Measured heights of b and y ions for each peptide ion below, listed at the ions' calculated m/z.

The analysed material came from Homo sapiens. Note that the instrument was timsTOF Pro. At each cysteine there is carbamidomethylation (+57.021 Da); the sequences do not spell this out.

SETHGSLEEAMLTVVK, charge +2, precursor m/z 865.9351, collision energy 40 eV
246.181 442 = y2
318.130 261 = b3
345.250 490 = y3
446.297 436 = y4
455.188 999 = b4
512.210 483 = b5
559.381 315 = y5
599.242 510 = b6
690.422 248 = y6
712.326 442 = b7
761.459 235 = y7
841.369 329 = b8
890.502 369 = y8
970.411 228 = b9
1019.544 456 = y9
1041.448 744 = b10
1132.628 275 = y10
1172.489 476 = b11
1219.660 74 = y11
1276.682 309 = y12
1285.573 268 = b12
1386.621 74 = b13

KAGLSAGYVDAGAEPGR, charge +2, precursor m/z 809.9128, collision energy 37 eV
329.193 394 = y3
370.245 155 = b4
528.314 141 = b6
585.336 886 = b7
586.294 422 = y6
657.331 999 = y7
748.399 661 = b8
772.358 718 = y8
847.467 647 = b9
962.494 169 = b10
1034.490 506 = y10
1090.553 169 = b12
1091.512 563 = y11
1249.581 380 = y13

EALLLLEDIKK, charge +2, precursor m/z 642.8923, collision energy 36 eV
201.087 209 = b2
275.208 132 = y2
314.171 489 = b3
388.292 143 = y3
427.255 112 = b4
503.319 107 = y4
540.339 146 = b5
632.361 382 = y5
653.423 107 = b6
745.445 999 = y6
782.466 91 = b7
858.529 623 = y7
897.493 102 = b8
971.614 348 = y8
1084.698 55 = y9
1155.735 27 = y10

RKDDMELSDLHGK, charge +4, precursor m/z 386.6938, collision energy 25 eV
204.134 999 = y2
258.132 439 = b4²⁺
341.193 345 = y3
388.174 476 = b6²⁺
400.230 654 = b3
454.277 411 = y4
515.255 607 = y9²⁺
515.257 261 = b4
569.304 261 = y5
602.287 215 = b10²⁺
630.282 681 = y11²⁺
646.298 467 = b5
656.336 458 = y6
769.420 280 = y7
775.340 504 = b6
898.463 243 = y8

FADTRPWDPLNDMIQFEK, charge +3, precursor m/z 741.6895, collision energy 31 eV
334.140 705 = b3
398.207 517 = y6²⁺
423.224 129 = y3
495.227 717 = b8²⁺
512.742 999 = y8²⁺
543.754 576 = b9²⁺
551.282 364 = y4
591.289 494 = b5
600.296 411 = b10²⁺
617.810 740 = y10²⁺
664.366 905 = y5
714.831 482 = b12²⁺
795.407 259 = y6
816.890 306 = y13²⁺
836.893 400 = b14²⁺
874.421 705 = b7
894.941 552 = y14²⁺
900.922 341 = b15²⁺
910.434 270 = y7
945.464 552 = y15²⁺
989.448 881 = b8
1002.978 799 = y16²⁺
1024.477 141 = y8
1038.496 787 = y17²⁺
1038.978 294 = b17²⁺
1086.500 388 = b9
1199.584 341 = b10
1234.614 505 = y10